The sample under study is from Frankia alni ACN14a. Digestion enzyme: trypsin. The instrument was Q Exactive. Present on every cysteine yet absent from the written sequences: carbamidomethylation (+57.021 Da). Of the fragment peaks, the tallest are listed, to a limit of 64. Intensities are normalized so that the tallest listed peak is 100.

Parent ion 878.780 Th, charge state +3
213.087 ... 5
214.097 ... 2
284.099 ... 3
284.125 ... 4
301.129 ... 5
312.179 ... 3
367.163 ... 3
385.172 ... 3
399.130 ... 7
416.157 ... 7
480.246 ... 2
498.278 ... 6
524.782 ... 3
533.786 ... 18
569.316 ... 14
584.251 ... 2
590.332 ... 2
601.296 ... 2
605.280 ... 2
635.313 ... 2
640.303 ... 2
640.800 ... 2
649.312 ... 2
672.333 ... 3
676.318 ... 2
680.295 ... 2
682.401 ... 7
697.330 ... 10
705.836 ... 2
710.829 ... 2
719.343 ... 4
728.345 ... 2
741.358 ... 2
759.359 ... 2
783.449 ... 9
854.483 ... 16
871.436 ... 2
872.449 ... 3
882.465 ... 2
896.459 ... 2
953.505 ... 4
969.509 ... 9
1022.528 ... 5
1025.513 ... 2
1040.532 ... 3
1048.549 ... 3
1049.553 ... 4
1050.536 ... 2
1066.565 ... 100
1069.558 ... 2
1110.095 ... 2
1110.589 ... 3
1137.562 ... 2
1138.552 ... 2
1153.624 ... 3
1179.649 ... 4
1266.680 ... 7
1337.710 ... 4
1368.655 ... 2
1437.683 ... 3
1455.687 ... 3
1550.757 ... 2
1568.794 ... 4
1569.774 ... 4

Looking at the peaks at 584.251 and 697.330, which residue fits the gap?
A difference of 113.079 is observed; it matches leucine or isoleucine (L/I), residue mass 113.084.

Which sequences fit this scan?
  WNDPAIKAENSAASLPDATIASVHR (prob. 99%)

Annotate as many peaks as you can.
213.087  int DP
284.099  b(2)-NH3
284.125  int DPA
301.129  b(2)
312.179  y(2)
385.172  int PDAT
399.130  b(3)-NH3
416.157  b(3)
498.278  y(4)
524.782  y(10)-H2O 2+
533.786  y(10) 2+
569.316  y(5)
584.251  b(5)
590.332  y(11) 2+
605.280  b(11)-NH3 2+
640.303  b(12)-H2O 2+
640.800  b(12)-NH3 2+
649.312  b(12) 2+
676.318  b(13)-NH3 2+
680.295  b(6)-NH3
682.401  y(6)
697.330  b(6)
719.343  b(14)-H2O 2+
728.345  b(14) 2+
783.449  y(7)
854.483  y(8)
896.459  b(8)
969.509  y(9)
1025.513  b(9)
1048.549  y(10)-H2O
1049.553  y(10)-H2O 13C
1066.565  y(10)
1110.095  y(22) 2+
1110.589  y(22) 2+ 13C
1179.649  y(11)
1266.680  y(12)
1337.710  y(13)
1368.655  b(13)
1437.683  b(14)-H2O
1455.687  b(14)
1550.757  b(15)-H2O

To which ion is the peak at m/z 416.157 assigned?
Assignment for m/z 416.157: b(3), i.e. the first 3 residues (WND), charge 1+.

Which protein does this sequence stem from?
Phosphate-binding protein (pstS, Q0RBM6), residues 152 to 176.